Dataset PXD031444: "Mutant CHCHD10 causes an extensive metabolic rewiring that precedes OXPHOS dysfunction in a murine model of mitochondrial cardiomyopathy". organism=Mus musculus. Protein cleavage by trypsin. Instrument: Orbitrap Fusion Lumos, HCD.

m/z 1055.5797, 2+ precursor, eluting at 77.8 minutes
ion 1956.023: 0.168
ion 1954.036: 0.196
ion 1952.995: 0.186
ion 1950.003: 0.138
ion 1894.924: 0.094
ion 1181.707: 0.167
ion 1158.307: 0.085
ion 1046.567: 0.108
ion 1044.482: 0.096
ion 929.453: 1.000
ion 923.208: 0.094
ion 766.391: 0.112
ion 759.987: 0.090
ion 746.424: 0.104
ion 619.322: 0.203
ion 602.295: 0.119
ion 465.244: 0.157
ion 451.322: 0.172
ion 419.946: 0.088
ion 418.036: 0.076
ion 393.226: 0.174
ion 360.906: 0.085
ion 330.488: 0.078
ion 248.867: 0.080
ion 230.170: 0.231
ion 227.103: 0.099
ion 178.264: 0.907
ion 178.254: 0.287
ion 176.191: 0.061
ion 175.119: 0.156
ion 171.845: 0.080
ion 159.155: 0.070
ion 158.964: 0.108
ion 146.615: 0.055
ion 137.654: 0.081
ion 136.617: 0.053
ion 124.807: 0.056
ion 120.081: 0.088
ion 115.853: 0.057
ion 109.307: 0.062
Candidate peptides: {"[TMTpro]-SK[TMTpro]IEDYFPEFAR": "99%"}
PTMs: a TMTpro tag on the N-terminus and a TMTpro tag on K2
Formula: C86[13C]14H150N18[15N]4O27
Explained intensity: 37%
Species: Mus musculus
Precursor neutral mass: 2109.145 Da
Residues whose order the peaks leave open: S1-E4, P8-E9, F10-A11
What each peak is: 929.453 = y7, 619.322 = y5, 393.226 = y3, 1181.707 = b5, 175.119 = y1, 602.295 = y5-NH3, 766.391 = y6, 1046.567 = parent-H2O++, 746.424 = b7++, 1044.482 = y8, 120.081 = imm F